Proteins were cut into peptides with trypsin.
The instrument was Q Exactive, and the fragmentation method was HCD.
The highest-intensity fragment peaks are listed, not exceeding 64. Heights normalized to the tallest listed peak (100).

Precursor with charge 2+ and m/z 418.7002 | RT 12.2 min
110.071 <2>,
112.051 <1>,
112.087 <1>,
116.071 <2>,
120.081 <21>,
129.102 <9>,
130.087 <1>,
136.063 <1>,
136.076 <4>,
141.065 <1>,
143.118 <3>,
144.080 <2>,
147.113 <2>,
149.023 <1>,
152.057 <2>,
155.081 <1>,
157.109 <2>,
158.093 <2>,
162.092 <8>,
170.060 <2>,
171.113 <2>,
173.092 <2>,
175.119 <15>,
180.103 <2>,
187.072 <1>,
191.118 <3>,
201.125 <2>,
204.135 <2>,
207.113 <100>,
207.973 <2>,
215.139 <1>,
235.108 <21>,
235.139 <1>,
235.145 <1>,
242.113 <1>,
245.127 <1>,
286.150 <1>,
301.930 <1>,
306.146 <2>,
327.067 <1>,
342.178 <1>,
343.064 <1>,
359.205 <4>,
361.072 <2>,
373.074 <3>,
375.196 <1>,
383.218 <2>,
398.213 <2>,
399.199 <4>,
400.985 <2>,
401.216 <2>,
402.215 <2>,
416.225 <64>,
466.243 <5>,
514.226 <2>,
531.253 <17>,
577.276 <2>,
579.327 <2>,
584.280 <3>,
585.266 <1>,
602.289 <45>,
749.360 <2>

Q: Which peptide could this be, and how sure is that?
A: SFADGPSR (99%)

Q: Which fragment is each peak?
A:
112.09 R-NH3 immonium
120.08 F immonium
155.08 int. GP
157.11 y1-H2O
158.09 y1-NH3
175.12 y1
187.07 int. AD
207.11 a2
235.11 b2
242.11 int. GPS
245.13 y2-NH3
306.15 b3
342.18 y3-NH3
359.21 y3
398.21 y4-H2O
399.20 y4-NH3
416.23 y4
514.23 y5-NH3
531.25 y5
584.28 y6-H2O
585.27 y6-NH3
602.29 y6
749.36 y7

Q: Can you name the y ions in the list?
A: y1, y3, y4, y5, y6 and y7.

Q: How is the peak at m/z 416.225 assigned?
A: m/z 416.225 represents y4, namely the last 4 residues (GPSR), charge 1+.